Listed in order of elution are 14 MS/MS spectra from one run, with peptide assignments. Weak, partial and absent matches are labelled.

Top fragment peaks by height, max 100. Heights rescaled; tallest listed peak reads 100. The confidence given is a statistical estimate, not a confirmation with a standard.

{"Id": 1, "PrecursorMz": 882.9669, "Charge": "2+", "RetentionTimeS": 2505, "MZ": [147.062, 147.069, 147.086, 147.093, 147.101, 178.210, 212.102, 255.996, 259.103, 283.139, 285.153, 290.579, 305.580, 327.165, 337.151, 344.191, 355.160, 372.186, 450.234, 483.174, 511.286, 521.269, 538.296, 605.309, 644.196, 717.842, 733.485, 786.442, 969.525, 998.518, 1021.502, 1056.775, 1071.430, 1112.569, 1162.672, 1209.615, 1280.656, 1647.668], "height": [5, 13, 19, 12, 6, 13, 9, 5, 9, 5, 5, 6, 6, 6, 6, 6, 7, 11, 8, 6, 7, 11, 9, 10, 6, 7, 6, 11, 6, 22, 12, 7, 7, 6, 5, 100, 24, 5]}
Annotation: [(786.442, "y7"), (998.518, "y9"), (1112.569, "y10"), (1209.615, "y11"), (605.309, "y11 2+"), (1280.656, "y12"), (259.103, "b3"), (372.186, "b4"), (355.160, "b4-NH3"), (538.296, "b6-H2O"), (344.191, "a4"), (212.102, "int. PN"), (283.139, "int. APN"), (285.153, "int. NGL")]
Top candidate: SNGLLAPNPDAQAEVLR, 90%
Chemical formula: C75H125N23O26
Calculated mass: 1763.9166 Da
Cleavages seen: 7 of 16

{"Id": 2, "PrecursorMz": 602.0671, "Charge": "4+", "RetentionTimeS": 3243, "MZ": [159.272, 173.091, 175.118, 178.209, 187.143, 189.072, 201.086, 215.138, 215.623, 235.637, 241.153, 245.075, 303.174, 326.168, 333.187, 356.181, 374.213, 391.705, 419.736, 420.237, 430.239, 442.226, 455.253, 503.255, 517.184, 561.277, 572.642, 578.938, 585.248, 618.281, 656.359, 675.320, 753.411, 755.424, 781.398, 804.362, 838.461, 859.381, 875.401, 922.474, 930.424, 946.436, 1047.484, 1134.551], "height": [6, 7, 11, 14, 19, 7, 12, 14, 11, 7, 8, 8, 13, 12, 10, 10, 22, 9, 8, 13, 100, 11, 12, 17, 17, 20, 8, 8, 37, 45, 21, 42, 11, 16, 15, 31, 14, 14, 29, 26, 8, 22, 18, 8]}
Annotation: [(175.118, "y1"), (303.174, "y3"), (374.213, "y4"), (503.255, "y5"), (618.281, "y6"), (922.474, "b7"), (1134.551, "b9"), (781.398, "b13 2+"), (326.168, "int. LPD")]
Top candidate: YINDRFLPDKAIDLIDEAGAR, 90%
Chemical formula: C107H169N29O34
Calculated mass: 2404.2387 Da
Cleavages seen: 8 of 20
Probably mixed in: LTDLAAAVTAAENMPSAR, 3+, precursor 601.31. Ions: b2 215.138, y3 333.187, y4 430.239, y5 561.277, b7 656.359, y6 675.320, b8 755.424, y7 804.362, y8 875.401, y9 946.436, y10 1047.484

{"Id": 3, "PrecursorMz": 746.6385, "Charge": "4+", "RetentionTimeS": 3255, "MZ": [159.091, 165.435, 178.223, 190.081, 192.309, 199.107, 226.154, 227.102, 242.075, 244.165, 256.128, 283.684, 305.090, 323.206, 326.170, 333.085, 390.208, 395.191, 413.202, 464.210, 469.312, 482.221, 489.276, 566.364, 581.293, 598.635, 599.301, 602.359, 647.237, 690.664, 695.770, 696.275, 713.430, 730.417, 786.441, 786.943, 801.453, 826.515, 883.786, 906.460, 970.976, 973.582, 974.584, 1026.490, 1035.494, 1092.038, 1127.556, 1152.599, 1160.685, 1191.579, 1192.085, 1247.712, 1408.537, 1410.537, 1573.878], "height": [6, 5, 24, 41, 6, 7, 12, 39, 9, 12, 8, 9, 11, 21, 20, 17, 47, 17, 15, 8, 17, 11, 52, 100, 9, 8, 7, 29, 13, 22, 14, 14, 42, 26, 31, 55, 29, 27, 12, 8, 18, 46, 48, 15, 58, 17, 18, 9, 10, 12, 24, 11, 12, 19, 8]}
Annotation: [(390.208, "y4"), (489.276, "y5"), (602.359, "y6"), (730.417, "y7"), (801.453, "y8"), (906.460, "b17 2+"), (970.976, "b18 2+"), (1035.494, "b19 2+"), (690.664, "b19 3+"), (1092.038, "b20 2+"), (1127.556, "b21 2+"), (1191.579, "b22 2+"), (1026.490, "b19-H2O 2+"), (1192.085, "b22 2+ M+1")]
Top candidate: FGTQEGGALRVTHDLTQEEIAQLVGASR, 90%
Chemical formula: C127H207N39O44
Calculated mass: 2982.5159 Da
Cleavages seen: 8 of 27

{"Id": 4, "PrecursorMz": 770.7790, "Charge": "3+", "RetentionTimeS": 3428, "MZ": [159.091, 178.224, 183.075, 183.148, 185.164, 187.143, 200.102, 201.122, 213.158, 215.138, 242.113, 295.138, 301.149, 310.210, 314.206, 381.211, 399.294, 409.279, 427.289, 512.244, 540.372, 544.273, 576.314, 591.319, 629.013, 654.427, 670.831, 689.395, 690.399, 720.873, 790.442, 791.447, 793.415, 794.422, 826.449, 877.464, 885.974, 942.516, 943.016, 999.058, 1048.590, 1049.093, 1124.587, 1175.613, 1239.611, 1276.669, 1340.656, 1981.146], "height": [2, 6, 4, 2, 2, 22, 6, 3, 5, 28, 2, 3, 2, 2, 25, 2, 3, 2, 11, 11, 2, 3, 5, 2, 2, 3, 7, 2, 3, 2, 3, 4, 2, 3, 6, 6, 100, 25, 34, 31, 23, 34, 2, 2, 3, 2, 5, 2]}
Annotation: [(654.427, "y6"), (885.974, "y15 2+"), (942.516, "y16 2+"), (999.058, "y17 2+"), (1048.590, "y18 2+"), (215.138, "b2"), (314.206, "b3"), (427.289, "b4"), (540.372, "b5"), (409.279, "b4-H2O"), (187.143, "a2"), (399.294, "a4"), (185.164, "int. LV-CO"), (213.158, "int. LV"), (943.016, "y16 2+ M+1"), (1049.093, "y18 2+ M+1")]
Top candidate: TLVIIPTYNERENLPLIVGR, 90%
Chemical formula: C105H176N28O30
Calculated mass: 2309.3107 Da
Cleavages seen: 5 of 19

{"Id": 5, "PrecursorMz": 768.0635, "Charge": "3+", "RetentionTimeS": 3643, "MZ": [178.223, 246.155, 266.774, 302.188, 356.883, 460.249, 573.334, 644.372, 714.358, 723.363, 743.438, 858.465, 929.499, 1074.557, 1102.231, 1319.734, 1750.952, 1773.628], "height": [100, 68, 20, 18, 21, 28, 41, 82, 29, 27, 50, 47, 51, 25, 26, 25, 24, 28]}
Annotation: [(246.155, "y2"), (460.249, "y4"), (573.334, "y5"), (644.372, "y6"), (743.438, "y7"), (858.465, "y8"), (929.499, "y9")]
Top candidate: TAPTEVSSLLETGSADVAIVDAR, 90%
Chemical formula: C97H164N26O38
Calculated mass: 2301.1700 Da
Cleavages seen: 7 of 22

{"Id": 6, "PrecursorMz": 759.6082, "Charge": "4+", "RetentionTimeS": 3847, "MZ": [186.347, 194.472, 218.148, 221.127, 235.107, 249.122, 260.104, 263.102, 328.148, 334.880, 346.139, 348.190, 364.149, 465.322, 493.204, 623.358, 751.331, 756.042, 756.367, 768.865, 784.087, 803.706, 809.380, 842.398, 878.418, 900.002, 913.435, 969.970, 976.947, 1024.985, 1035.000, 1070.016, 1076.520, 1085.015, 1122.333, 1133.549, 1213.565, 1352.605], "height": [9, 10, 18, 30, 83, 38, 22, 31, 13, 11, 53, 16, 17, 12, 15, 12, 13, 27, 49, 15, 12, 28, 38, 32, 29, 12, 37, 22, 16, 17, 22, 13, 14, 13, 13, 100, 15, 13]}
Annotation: [(218.148, "y2"), (768.865, "y13 2+"), (842.398, "y14 2+"), (913.435, "y16 2+"), (969.970, "y17 2+"), (1085.015, "y19 2+"), (1133.549, "y20 2+"), (756.042, "y20 3+"), (1213.565, "y21 2+"), (809.380, "y21 3+"), (263.102, "b2"), (364.149, "b3"), (1352.605, "b12"), (1076.520, "y19-NH3 2+"), (346.139, "b3-H2O"), (493.204, "b4-H2O"), (235.107, "a2"), (221.127, "int. FT-CO"), (249.122, "int. FT"), (260.104, "int. VC[+57.0215]"), (328.148, "int. PTE"), (348.190, "int. TFV")]
Top candidate: DFTFVC[+57.0215]PTEIAAFGKLNEDFEDRDAK, 90%
Chemical formula: C135H199N33O45S
Calculated mass: 3034.4019 Da
Cleavages seen: 10 of 25

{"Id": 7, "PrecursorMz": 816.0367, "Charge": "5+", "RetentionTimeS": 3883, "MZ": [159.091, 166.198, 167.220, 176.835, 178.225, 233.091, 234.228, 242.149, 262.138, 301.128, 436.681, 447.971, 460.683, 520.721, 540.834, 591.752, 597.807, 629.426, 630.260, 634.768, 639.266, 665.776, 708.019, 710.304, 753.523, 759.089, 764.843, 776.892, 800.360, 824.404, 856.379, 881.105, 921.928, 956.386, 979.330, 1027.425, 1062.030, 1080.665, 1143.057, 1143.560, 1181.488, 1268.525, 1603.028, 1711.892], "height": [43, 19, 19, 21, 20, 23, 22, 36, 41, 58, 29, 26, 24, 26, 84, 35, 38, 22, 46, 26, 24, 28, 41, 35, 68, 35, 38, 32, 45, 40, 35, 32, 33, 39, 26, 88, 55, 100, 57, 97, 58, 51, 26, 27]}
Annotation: [(753.523, "y7"), (1080.665, "y10"), (540.834, "y10 2+"), (301.128, "b2"), (597.807, "b10 2+"), (708.019, "b18 3+"), (1143.057, "b19 2+"), (824.404, "b20 3+"), (881.105, "b22 3+"), (159.091, "Imm-W"), (1143.560, "b19 2+ M+1")]
Top candidate: YHPKEEPSLIQIDSERAQYWLGVGAQPTEPVLALLK, 60%

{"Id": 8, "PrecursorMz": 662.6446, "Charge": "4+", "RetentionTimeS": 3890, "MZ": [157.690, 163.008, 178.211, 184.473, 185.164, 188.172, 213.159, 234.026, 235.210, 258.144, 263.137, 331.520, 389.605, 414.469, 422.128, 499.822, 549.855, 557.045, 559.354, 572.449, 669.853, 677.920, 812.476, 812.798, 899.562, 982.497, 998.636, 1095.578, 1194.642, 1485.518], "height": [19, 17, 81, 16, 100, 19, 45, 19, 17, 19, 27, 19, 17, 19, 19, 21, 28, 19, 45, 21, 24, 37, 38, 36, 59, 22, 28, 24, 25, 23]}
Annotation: [(559.354, "y6"), (899.562, "y10"), (998.636, "y11"), (499.822, "y11 2+"), (677.920, "y15 2+"), (812.476, "y25 3+"), (213.159, "b2"), (1095.578, "b10"), (1194.642, "b11"), (185.164, "a2"), (258.144, "int. VTG")]
Top candidate: LVLGVHYPTDVVTGVVVGALVGKAVGK, 90%
Chemical formula: C123H207N31O33
Calculated mass: 2646.5473 Da
Cleavages seen: 7 of 26

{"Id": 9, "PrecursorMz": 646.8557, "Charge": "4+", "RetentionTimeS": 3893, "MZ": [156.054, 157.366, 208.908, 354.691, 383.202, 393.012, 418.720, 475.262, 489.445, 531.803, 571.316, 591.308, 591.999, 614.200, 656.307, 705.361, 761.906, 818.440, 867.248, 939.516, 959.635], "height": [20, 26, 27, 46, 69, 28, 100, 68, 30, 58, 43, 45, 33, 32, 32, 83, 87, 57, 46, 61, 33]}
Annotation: [(591.308, "y10 2+"), (705.361, "y12 2+"), (761.906, "y13 2+"), (818.440, "y14 2+"), (571.316, "b5"), (354.691, "b6 2+"), (383.202, "b7 2+"), (418.720, "b8 2+"), (475.262, "b9 2+"), (531.803, "b10 2+")]
Top candidate: RITAEHGALLILDEVMTGFRVSR, 90%
Chemical formula: C113H190N34O33S
Calculated mass: 2583.3955 Da
Cleavages seen: 8 of 22

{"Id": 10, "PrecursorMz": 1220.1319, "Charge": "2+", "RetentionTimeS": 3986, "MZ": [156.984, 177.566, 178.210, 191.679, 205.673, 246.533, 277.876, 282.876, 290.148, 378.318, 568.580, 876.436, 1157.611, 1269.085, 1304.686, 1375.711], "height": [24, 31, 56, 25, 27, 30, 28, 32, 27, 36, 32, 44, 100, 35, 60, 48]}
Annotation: [(876.436, "y8"), (1157.611, "y11"), (1304.686, "y12"), (1375.711, "y13"), (290.148, "int. FAA")]
Top candidate: LYQFAAAGELAFPAINVNDSVTK, 60%

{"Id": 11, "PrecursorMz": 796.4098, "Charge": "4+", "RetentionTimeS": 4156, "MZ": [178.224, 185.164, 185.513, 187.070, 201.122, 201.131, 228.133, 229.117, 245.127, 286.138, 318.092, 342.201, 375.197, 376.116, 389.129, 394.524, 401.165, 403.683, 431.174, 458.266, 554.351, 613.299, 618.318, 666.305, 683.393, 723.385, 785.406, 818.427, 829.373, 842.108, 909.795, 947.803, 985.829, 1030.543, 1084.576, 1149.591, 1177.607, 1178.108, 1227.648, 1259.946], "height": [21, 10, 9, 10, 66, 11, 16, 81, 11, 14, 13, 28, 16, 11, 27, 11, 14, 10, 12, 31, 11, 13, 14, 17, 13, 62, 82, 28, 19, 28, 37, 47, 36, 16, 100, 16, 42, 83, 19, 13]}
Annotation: [(375.197, "y3"), (618.318, "y5"), (458.266, "y8 2+"), (1030.543, "y9"), (1084.576, "y19 2+"), (723.385, "y19 3+"), (1177.607, "y21 2+"), (785.406, "y21 3+"), (818.427, "y22 3+"), (842.108, "y23 3+"), (947.803, "y26 3+"), (229.117, "b2"), (342.201, "b3"), (201.122, "a2"), (187.070, "int. DA"), (228.133, "int. AVG"), (286.138, "int. DAV"), (318.092, "int. DSD"), (389.129, "int. DSDA"), (431.174, "int. IDSD"), (1178.108, "y21 2+ M+1")]
Top candidate: DLIDSDAVGEPGELTREELLDALIKDAER, 90%
Chemical formula: C135H224N36O52
Calculated mass: 3181.5990 Da
Cleavages seen: 10 of 28
Probably mixed in: VLIDLEPFVGEDGATYEFENK, 3+, precursor 795.72. Ions: b5 554.351, y5 666.305, b6 683.393, y6 829.373

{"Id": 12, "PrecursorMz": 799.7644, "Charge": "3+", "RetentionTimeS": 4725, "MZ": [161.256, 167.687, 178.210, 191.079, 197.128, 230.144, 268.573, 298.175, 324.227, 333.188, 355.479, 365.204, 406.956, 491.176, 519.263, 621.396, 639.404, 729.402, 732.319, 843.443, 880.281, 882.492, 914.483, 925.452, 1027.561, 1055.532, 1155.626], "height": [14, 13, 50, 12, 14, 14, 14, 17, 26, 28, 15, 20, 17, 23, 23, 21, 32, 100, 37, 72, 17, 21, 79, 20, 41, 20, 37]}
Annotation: [(333.188, "y3"), (519.263, "y4"), (729.402, "y6"), (365.204, "y6 2+"), (843.443, "y7"), (914.483, "y8"), (1027.561, "y9"), (1155.626, "y10"), (639.404, "b6"), (197.128, "b2-H2O"), (298.175, "b3-H2O"), (621.396, "b6-H2O"), (324.227, "int. PLL"), (491.176, "int. PDDY"), (732.319, "int. PDDYLQ")]
Top candidate: ITTPLLPDDYLQLANPLWSAR, 90%
Chemical formula: C111H173N27O32
Calculated mass: 2396.2740 Da
Cleavages seen: 8 of 20

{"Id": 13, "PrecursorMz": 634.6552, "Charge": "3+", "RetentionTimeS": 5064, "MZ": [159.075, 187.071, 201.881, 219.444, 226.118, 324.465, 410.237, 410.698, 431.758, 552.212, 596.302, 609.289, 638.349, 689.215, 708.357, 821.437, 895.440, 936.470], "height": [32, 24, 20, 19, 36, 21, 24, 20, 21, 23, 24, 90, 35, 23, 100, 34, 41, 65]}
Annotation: [(609.289, "y5"), (708.357, "y6"), (821.437, "y7"), (936.470, "y8"), (187.071, "b2"), (596.302, "b6"), (895.440, "b9"), (159.075, "a2"), (226.118, "int. PQ"), (410.237, "int. PQAL"), (638.349, "int. PQALID")]
Top candidate: DAPQALIDAADLVTEMTK, 90%
Chemical formula: C81H136N20O30S
Calculated mass: 1900.9452 Da
Cleavages seen: 7 of 17

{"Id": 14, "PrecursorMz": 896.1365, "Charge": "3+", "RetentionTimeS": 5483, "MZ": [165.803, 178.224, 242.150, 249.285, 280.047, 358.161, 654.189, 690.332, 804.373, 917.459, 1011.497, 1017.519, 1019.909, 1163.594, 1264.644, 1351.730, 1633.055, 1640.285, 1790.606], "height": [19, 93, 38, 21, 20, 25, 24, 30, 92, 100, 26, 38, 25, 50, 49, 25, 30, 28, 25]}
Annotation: [(690.332, "y5"), (804.373, "y6"), (917.459, "y7"), (1163.594, "y9"), (1264.644, "y10"), (242.150, "int. IQ")]
Top candidate: GLIQVAANEALDNLTFVINC[+57.0215]NLQR, 90%
Chemical formula: C116H192N34O37S
Calculated mass: 2685.3908 Da
Cleavages seen: 5 of 23

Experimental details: Taxonomy: Mycolicibacterium smegmatis. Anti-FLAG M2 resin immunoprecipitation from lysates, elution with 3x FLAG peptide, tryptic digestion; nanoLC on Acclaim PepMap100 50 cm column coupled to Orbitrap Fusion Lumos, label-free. Conditions of this sample: material: cells; genotype: ApeB-FLAG; treatment: anhydrotetracycline induction; dose: 10 ng/mL anhydrotetracycline; time: stationary phase (24 h); medium: Middlebrook 7H9 with 0.2% glycerol and 0.05% Tween 80; extract: anti-FLAG immunoprecipitation eluate. The protease here was trypsin. Fragment spectra were generated by HCD and measured on Orbitrap Fusion Lumos.